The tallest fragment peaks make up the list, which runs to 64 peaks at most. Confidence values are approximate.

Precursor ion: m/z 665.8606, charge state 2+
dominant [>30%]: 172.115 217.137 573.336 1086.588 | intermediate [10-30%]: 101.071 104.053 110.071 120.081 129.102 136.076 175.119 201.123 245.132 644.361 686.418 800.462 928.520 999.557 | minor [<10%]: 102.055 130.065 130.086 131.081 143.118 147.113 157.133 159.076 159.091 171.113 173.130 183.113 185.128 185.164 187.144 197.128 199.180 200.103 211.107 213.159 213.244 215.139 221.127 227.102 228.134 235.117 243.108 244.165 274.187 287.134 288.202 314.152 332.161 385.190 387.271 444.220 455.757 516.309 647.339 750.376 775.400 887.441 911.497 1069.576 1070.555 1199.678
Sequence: MISAQNLGEIVR
Confidence in the match: 99%
Molecular formula: C56H99N17O18S
Monoisotopic mass: 1329.7075 Da
Precursor mass error: -0.6 ppm
Intensity explained: 69%
Cleavages seen: 11 of 11
Source protein: Phosphotransferase (DPMN_066705, A0A9D3YWT8)
Residues: 358-369
Taxon: Dreissena polymorpha
Order taken from the database: none
Annotation: imm. Q (101.071), imm. E (102.055), imm. M (104.053), int. SA-CO (131.081), int. LG-CO (143.118), int. SA (159.076), int. LG (171.113), int. IS-CO (173.130), y1 (175.119), int. IS-H2O (183.113), int. IV-CO (185.164), int. AQ (200.103), int. IS (201.123), int. IV (213.159), a2 (217.137), int. NL (228.134), int. QN (243.108), b2 (245.132), y2 (274.187), int. SAQ (287.134), b3-H2O (314.152), b3 (332.161), b4-H2O (385.190), y3 (387.271), y8-H2O^2 (455.757), y4 (516.309), y5 (573.336), y6 (686.418), y7 (800.462), y8-NH3 (911.497), y8 (928.520), y9 (999.557), y10 (1086.588), y11 (1199.678)

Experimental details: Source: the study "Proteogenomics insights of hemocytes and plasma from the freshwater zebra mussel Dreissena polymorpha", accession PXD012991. Derived from Dreissena polymorpha. The proteins were cleaved with trypsin. MS instrument: Q Exactive.